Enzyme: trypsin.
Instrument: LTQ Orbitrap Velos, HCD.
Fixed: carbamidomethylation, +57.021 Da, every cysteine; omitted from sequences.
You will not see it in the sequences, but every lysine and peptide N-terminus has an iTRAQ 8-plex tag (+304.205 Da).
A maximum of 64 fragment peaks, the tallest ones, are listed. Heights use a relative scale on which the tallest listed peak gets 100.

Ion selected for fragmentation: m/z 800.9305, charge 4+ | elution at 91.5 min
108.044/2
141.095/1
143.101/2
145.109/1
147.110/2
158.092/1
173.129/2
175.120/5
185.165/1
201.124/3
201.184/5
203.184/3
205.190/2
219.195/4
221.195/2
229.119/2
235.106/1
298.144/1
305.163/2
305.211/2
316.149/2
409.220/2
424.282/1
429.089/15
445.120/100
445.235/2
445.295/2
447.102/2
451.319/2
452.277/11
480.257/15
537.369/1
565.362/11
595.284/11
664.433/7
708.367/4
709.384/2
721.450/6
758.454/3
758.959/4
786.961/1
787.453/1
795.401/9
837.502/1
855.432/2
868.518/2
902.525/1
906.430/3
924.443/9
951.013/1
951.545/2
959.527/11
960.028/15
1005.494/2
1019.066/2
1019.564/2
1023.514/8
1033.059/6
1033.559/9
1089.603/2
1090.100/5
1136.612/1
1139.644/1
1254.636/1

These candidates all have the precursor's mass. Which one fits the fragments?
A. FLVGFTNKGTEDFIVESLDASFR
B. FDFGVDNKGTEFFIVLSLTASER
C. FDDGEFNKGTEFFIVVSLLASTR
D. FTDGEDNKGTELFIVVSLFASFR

Final answer: A, FLVGFTNKGTEDFIVESLDASFR. Matches (b and y ions) = 21 for A, 2 for B, 2 for C and 4 for D.

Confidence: 99%
Annotation: y1 +R 175.120 | y3 +SF 409.220 | y4 +A 480.257 | y5 +D 595.284 | y5++ 298.144 | y6 +L 708.367 | y7 +S 795.401 | y8 +E 924.443 | y9 +V 1023.514 | y10 +I 1136.612 | b1 +F 452.277 | b2 +L 565.362 | b3 +V 664.433 | b4 +G 721.450 | b5 +F 868.518 | b8++ +TNK 758.454 | b9++ +G 786.961 | b10++ +T 837.502 | b12++ +ED 959.527 | b13++ +F 1033.059 | b14++ +I 1089.603 | y1-NH3 158.092 | y2-NH3 305.163 | y8-H2O 906.430 | y9-H2O 1005.494 | b6-H2O 951.545 | b12-NH3++ 951.013 | a1 424.282 | a2 537.369 | int SL-CO 173.129 | int SL 201.124 | int VE 229.119 | int SF 235.106 | int VES 316.149 | whole tag 305.211 | b8++ M+1 758.959 | b9++ M+1 787.453 | b12++ M+1 960.028 | b13++ M+1 1033.559 | b14++ M+1 1090.100